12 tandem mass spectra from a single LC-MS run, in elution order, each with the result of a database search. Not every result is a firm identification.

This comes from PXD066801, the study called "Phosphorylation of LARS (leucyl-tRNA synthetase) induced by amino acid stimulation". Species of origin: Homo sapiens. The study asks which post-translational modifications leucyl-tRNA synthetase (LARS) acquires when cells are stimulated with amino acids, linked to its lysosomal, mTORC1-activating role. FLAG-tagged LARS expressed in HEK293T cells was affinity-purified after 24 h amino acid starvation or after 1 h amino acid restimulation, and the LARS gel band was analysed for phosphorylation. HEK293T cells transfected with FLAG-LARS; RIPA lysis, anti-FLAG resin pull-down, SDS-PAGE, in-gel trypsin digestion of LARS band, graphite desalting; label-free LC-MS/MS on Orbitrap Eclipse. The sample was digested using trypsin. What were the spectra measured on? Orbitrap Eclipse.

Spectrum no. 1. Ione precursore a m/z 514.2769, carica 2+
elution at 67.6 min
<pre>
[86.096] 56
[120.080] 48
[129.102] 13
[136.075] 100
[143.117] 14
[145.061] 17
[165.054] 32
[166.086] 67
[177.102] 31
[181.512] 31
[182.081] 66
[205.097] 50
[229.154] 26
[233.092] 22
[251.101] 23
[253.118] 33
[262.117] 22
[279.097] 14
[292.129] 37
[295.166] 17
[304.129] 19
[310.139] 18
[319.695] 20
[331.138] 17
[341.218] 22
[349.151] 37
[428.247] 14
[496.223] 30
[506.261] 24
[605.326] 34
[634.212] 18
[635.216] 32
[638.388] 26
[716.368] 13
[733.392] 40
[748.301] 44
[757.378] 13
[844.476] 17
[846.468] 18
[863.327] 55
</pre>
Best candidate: KDVYVQLY [very high]
What each peak is: 182.081 [y1 +Y] | 295.166 [y2 +L] | 506.261 [b4] | 605.326 [b5 +V] | 733.392 [b6 +Q] | 846.468 [b7 +L] | 716.368 [b6-NH3] | 341.218 [int VQL] | 86.096 [L/I immonium] | 136.075 [Y immonium]

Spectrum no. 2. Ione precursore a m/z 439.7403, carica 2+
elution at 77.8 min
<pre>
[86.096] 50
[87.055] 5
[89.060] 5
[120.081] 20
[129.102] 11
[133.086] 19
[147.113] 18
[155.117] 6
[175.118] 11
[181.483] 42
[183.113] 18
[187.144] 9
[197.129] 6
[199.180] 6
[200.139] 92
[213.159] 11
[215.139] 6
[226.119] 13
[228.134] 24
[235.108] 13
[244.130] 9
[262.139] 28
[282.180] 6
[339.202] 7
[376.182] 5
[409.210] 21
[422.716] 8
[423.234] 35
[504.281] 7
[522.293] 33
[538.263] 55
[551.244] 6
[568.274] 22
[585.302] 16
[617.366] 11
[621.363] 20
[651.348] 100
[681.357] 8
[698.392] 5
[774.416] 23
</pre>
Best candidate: NLLDFTR [high]
What each peak is: 175.118 [y1 +R] | 423.234 [y3 +FT] | 538.263 [y4 +D] | 651.348 [y5 +L] | 228.134 [b2 +NL] | 585.302 [b5-H2O] | 87.055 [a1] | 200.139 [a2] | 86.096 [L/I immonium] | 120.081 [F immonium]

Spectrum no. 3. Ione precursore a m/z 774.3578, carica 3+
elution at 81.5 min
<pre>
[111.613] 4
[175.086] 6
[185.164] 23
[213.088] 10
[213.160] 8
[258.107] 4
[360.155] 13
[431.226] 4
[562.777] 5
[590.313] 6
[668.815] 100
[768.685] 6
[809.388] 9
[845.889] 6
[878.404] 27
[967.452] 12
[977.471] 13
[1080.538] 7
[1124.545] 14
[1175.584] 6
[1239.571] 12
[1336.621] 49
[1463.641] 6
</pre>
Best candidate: GIDDNLDEIPDGEMPQVDHLV [low]
What each peak is: 1124.545 [y10] | 562.777 [y10 2+] | 1239.571 [y11 +D] | 1336.621 [y12 +P] | 668.815 [y12 2+] | 213.160 [y2-H2O] | 768.685 [parent-NH3 3+] | 213.088 [int PD]

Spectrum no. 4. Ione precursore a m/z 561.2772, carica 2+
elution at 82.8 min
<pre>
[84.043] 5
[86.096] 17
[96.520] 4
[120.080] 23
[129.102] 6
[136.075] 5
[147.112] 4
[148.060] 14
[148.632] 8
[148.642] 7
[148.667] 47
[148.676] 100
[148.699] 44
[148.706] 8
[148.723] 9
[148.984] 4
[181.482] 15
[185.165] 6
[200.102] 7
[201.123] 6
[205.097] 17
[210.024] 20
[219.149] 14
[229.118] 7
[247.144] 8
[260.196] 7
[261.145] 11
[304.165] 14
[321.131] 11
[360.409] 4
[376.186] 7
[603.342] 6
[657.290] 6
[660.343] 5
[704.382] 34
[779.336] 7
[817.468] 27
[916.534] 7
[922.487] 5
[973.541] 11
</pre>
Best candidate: VFEVNASNLE [moderate]
What each peak is: 148.060 [y1 +E] | 261.145 [y2 +L] | 247.144 [b2 +VF] | 376.186 [b3 +E] | 660.343 [b6 +VNA] | 219.149 [a2] | 84.043 [E-H2O immonium] | 86.096 [L/I immonium] | 120.080 [F immonium]

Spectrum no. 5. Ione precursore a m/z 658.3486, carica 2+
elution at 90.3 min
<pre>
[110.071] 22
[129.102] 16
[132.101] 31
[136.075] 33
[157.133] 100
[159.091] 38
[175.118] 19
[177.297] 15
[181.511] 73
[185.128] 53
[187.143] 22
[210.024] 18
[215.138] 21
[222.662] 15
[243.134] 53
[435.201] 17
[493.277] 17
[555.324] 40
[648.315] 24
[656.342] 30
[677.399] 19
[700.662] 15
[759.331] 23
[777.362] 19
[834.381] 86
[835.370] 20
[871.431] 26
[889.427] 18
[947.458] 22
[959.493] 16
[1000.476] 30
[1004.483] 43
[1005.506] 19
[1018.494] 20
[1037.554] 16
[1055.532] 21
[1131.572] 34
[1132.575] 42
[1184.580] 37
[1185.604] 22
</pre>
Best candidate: AILELHYSQEL [very high]
What each peak is: 132.101 [y1 +L] | 889.427 [y7] | 1018.494 [y8 +E] | 1131.572 [y9 +L] | 185.128 [b2 +AI] | 677.399 [b6] | 1055.532 [b9 +YSQ] | 1184.580 [b10 +E] | 243.134 [y2-H2O] | 759.331 [y6-NH3] | 871.431 [y7-H2O] | 1000.476 [y8-H2O] | 1037.554 [b9-H2O] | 157.133 [a2] | 493.277 [int LELH] | 110.071 [H immonium] | 136.075 [Y immonium] | 1132.575 [y9 M+1]

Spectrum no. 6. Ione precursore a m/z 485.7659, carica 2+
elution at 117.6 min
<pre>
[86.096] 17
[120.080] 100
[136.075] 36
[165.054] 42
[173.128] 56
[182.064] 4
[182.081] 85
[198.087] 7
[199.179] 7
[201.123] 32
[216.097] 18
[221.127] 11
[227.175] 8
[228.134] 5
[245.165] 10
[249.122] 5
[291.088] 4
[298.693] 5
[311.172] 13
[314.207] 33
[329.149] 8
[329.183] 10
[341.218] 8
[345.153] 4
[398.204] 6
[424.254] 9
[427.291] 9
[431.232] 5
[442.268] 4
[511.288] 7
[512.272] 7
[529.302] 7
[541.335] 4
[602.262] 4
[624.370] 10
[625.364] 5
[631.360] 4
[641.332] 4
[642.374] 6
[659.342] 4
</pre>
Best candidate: SLIINTFY [very high]
What each peak is: 182.081 [y1 +Y] | 329.149 [y2 +F] | 201.123 [b2 +SL] | 314.207 [b3 +I] | 427.291 [b4 +I] | 541.335 [b5 +N] | 642.374 [b6 +T] | 624.370 [b6-H2O] | 173.128 [a2] | 198.087 [int NT-H2O] | 199.179 [int LI-CO] | 216.097 [int NT] | 221.127 [int TF-CO] | 227.175 [int LI] | 228.134 [int IN] | 249.122 [int TF] | 311.172 [int INT-H2O] | 329.183 [int INT] | 341.218 [int IIN] | 442.268 [int IINT] | 86.096 [L/I immonium] | 120.080 [F immonium] | 136.075 [Y immonium]

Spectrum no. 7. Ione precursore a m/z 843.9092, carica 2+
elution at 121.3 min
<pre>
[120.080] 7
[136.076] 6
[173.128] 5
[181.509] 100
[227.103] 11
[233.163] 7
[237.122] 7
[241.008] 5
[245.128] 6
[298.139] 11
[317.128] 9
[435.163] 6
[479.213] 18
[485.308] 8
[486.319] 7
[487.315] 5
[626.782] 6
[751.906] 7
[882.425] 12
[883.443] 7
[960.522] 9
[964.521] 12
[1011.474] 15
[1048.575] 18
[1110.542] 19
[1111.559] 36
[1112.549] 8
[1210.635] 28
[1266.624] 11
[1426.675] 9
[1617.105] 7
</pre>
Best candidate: FLC(+57.02)GVVEGFYGRPW [high]
What each peak is: 882.425 [y7] | 1011.474 [y8 +E] | 1110.542 [y9 +V] | 1266.624 [y11 +GV] | 1426.675 [y12 +C(+57.02)] | 233.163 [a2] | 317.128 [int C(+57.02)GV] | 120.080 [F immonium] | 136.076 [Y immonium]

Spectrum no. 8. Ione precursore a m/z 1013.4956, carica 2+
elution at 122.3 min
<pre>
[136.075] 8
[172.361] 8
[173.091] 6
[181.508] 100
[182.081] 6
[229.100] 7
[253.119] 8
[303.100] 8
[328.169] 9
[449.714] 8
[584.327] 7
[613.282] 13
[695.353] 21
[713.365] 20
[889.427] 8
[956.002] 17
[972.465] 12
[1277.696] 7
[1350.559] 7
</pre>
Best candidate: EKQPMVPESLADYITAAY [low]
What each peak is: 182.081 [y1 +Y] | 253.119 [y2 +A] | 713.365 [b6] | 695.353 [b6-H2O] | 328.169 [int PMV] | 613.282 [int PESLAD] | 136.075 [Y immonium]

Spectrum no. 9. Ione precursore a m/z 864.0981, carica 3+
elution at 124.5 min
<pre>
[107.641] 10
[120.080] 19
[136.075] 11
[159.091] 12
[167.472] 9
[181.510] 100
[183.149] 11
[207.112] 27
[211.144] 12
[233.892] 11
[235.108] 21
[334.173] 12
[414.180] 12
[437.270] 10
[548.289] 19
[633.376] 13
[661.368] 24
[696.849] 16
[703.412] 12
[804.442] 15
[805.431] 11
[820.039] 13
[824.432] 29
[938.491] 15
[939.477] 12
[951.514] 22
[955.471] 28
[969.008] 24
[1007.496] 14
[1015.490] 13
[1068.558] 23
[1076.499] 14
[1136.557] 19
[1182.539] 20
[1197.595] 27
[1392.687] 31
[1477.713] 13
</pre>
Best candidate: MVADHLQFLHAEC(+57.02)HNIIRQEK as its M+1 isotope [low]
What each peak is: 824.432 [y13 2+] | 334.173 [b6 2+] | 1392.687 [b12] | 696.849 [b12 2+] | 1015.490 [b17 2+] | 120.080 [F immonium]

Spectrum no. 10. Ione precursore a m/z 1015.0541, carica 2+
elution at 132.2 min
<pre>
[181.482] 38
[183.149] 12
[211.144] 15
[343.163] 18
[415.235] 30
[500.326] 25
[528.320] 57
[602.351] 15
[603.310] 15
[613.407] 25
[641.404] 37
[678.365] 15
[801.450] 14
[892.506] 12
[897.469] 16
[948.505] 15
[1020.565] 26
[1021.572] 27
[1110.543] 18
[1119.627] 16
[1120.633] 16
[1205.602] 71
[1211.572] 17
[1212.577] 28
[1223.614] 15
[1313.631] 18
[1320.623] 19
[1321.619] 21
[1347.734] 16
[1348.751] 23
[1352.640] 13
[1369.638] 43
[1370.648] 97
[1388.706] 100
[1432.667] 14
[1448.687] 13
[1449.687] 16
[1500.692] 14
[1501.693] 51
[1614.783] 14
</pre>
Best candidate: IPIGFIPLGETSSLSHTLF [low]
What each peak is: 1388.706 [y13] | 211.144 [b2 +IP] | 528.320 [b5 +IGF] | 641.404 [b6 +I] | 1120.633 [b11-H2O] | 183.149 [a2] | 500.326 [a5] | 613.407 [a6] | 415.235 [int PIGF]

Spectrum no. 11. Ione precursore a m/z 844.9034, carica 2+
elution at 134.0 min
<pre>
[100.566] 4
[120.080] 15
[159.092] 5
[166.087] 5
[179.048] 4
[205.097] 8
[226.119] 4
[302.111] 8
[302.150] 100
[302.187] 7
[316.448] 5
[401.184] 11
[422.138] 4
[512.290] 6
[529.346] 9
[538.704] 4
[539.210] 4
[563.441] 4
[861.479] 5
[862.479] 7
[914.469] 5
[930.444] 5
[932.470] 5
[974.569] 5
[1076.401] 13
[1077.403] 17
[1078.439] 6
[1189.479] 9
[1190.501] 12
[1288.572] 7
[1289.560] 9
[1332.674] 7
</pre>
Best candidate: VWDVSTETC(+57.02)VPLPW [high]
What each peak is: 205.097 [y1 +W] | 302.150 [y2 +P] | 512.290 [y4 +PL] | 401.184 [b3 +VWD] | 1078.439 [b9] | 302.111 [int WD] | 159.092 [W immonium]

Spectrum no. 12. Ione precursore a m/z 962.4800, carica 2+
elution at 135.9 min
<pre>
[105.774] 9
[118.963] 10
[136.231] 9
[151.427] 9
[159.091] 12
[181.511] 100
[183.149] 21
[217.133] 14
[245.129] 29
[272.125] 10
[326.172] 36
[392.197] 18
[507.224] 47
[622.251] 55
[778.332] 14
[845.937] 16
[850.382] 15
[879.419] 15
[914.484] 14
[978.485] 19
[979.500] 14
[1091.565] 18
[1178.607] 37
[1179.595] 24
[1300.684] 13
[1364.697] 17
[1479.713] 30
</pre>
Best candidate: AYPLDWSIVDSILM(+15.99)ER [high]
What each peak is: 879.419 [y7] | 978.485 [y8 +V] | 1091.565 [y9 +I] | 1178.607 [y10 +S] | 1364.697 [y11 +W] | 1479.713 [y12 +D] | 1300.684 [y11-CH4SO] | 326.172 [int PLD] | 159.091 [W immonium]